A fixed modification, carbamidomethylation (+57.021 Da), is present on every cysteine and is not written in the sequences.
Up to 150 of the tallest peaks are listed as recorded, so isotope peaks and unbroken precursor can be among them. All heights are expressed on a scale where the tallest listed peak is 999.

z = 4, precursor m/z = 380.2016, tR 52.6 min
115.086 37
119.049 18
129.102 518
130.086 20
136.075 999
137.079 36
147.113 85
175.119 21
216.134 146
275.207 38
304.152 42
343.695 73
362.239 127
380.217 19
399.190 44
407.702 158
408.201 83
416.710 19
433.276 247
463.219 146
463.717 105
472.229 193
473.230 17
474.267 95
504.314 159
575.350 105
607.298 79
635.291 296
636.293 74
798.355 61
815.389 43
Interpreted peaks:
147.113,y1+ +K
275.207,y2+ +K
362.239,y3+ +S
433.276,y4+ +A
504.314,y5+ +A
575.350,y6+ +A
815.389,b6+
472.229,b7++ +Q
129.102,y1-H2O+
130.086,y1-NH3+
343.695,y7-NH3++
635.291,b5-NH3+
798.355,b6-NH3+
399.190,b6-H2O++
463.219,b7-H2O++
216.134,int. SK
136.075,immonium Y
137.079,immonium Y M+1
463.717,b7-H2O++ M+1
636.293,b5-NH3+ M+1
Sequences that fit:
* QFRGYYQAAASKK (firm)
PTMs: none
Elemental formula: C69H104N20O19
Cleavages seen: 7 of 12
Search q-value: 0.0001
From protein: Small ribosomal subunit protein uS4 (rpsD, Q88QL2)
Protein positions: 71-83
Neutral mass: 1516.777 Da

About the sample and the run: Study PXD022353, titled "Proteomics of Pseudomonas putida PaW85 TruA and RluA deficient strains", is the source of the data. Derived from Pseudomonas putida KT2440. Sample details: strain: PaW85 (KT2440 isogenic); material: whole cells; genotype: wild type; medium: M9 glucose + casamino acids; time: mid-log phase. The proteins were cleaved with trypsin. Acquired on LTQ Orbitrap XL.